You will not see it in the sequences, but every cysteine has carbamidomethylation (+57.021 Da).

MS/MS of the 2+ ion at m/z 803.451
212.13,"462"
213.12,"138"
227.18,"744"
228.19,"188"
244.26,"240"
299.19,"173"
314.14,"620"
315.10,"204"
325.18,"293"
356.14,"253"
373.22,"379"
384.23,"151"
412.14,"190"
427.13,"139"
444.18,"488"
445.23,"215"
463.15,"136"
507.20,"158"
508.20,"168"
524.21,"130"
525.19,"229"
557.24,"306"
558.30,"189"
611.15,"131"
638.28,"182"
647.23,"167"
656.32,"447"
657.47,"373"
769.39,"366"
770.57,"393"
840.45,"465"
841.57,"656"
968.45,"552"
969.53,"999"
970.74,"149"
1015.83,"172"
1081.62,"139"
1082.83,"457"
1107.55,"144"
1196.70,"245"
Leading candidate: PESPNIQAIVIAPTR 99%
Calculated mass: 1604.8886 Da; Protein match: DEAD-box ATP-dependent RNA helicase CshA (cshA, P96614); Taxon: Bacillus subtilis; Neutral mass: 1604.887 Da; Residues the ladder does not order: P1-E2, P4-N5, P13-R15
Fragment annotation: 227.18 is b2, 314.14 is b3, 968.45 is y9, 444.18 is y4, 840.45 is y8, 656.32 is y6, 373.22 is y3, 769.39 is y7, 557.24 is y5, 356.14 is y3-NH3, 525.19 is b5, 638.28 is b6, 508.20 is b5-NH3, 507.20 is b5-H2O, 1081.62 is y10, 427.13 is y4-NH3

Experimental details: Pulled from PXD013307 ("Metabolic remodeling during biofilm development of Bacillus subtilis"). The biological material was derived from Bacillus subtilis subsp. subtilis NCIB 3610 = ATCC 6051 = DSM 10. Recorded for this sample: strain: NCIB 3610; material: pellicle biofilm cells; time: 28 h. Protease used: trypsin. Fragmentation technique: HCD. The fragment scans are low resolution (about ±0.5 m/z).